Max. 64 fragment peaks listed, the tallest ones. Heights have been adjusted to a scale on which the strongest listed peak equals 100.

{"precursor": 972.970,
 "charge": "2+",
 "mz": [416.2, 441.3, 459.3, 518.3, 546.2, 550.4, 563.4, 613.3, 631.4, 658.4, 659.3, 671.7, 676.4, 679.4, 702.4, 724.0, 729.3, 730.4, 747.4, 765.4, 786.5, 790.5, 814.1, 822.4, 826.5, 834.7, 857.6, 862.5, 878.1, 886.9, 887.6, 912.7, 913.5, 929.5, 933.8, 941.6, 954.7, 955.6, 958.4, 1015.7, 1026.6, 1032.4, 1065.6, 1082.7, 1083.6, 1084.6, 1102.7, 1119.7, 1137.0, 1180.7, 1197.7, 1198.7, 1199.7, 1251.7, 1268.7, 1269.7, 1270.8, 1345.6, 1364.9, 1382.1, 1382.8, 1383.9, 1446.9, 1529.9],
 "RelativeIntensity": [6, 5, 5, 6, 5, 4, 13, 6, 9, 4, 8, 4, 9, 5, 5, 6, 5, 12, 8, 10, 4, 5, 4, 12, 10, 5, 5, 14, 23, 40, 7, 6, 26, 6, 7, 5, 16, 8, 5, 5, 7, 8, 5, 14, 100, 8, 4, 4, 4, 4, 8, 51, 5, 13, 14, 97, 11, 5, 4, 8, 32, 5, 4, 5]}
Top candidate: GDENFIADGLSFEQMK[Label:13C(6)15N(2)]K[Label:13C(6)15N(2)] (prob. 0.99)
Modifications: a heavy SILAC label on K16 and a heavy SILAC label on K17 | Monoisotopic mass: 1943.9270 Da | Share of listed intensity explained: 74% | From protein: Glycine--tRNA ligase (glyQS, A6QHA8) | Species: Staphylococcus aureus | Stretches of unproven order: G1-D2, Q14-K17
Fragment ions:
  550.4 y4
  679.4 y5
  826.5 y6
  913.5 y7
  1026.6 y8
  1083.6 y9
  1198.7 y10
  1269.7 y11
  1382.8 y12
  1529.9 y13
  765.4 y13²⁺
  822.4 y14²⁺
  886.9 y15²⁺
  416.2 b4
  563.4 b5
  676.4 b6
  747.4 b7
  862.5 b8
  1032.4 b10
  1065.6 y9-H2O
  1180.7 y10-H2O
  1251.7 y11-H2O
  1364.9 y12-H2O
  878.1 y15-H2O²⁺
  546.2 b5-NH3
  658.4 b6-H2O
  659.3 b6-NH3
  729.3 b7-H2O
  730.4 b7-NH3
  1084.6 y9 13C
  1199.7 y10 13C
  1270.8 y11 13C
  1383.9 y12 13C

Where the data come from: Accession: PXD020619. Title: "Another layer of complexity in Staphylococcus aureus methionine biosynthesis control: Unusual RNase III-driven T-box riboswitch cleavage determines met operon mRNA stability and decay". Sample organism: Staphylococcus aureus subsp. aureus str. Newman. Sample conditions: strain: Newman; material: cells; medium: chemically defined medium without methionine; treatment: methionine addition after methionine deprivation; dose: 10 mM methionine. The digestion used trypsin. The fragment scans are low resolution (about ±0.5 m/z).